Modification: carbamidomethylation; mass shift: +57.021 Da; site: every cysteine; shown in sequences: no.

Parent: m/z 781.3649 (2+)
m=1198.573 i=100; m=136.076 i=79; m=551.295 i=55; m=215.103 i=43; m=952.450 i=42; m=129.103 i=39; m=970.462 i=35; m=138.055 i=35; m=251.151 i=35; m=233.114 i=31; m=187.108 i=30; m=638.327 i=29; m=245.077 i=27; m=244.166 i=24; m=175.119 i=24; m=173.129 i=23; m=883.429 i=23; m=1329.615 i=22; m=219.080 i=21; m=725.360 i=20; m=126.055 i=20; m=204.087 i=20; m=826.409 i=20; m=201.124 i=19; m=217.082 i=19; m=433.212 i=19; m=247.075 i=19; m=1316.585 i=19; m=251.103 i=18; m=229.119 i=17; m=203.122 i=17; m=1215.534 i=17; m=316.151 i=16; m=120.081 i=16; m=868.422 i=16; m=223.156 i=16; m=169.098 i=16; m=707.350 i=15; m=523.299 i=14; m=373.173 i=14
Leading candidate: HLSNVSSTGSIDMVD [99%]
Modifications: none; Monoisotopic mass: 1560.7090 Da; Mass error: +4.0 ppm; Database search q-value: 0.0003; Residues the ladder does not order: H1-L2, S3-V5, I11-D12, V14-D15
Peak identities:
169.098  internal-VS-H2O
173.129  internal-LS-CO
187.108  internal-VS
201.124  internal-LS
215.103  y(2)-H2O
219.080  internal-DM-CO
223.156  a(2)
229.119  internal-ID
233.114  y(2)
247.075  internal-DM
251.151  b(2)
316.151  internal-SID
373.173  internal-GSID
433.212  b(9)-H2O^2
523.299  a(5)
551.295  b(5)
638.327  b(6)
707.350  b(7)-H2O
725.360  b(7)
826.409  b(8)
883.429  b(9)
952.450  b(10)-H2O
970.462  b(10)
1198.573  b(12)
1329.615  b(13)

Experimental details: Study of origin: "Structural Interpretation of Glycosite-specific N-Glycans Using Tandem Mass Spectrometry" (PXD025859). Experimental condition: organism: Mus musculus; material: brain; treatment: sialidase. enzyme=trypsin. MS instrument: Orbitrap Fusion Lumos | fragmentation: HCD.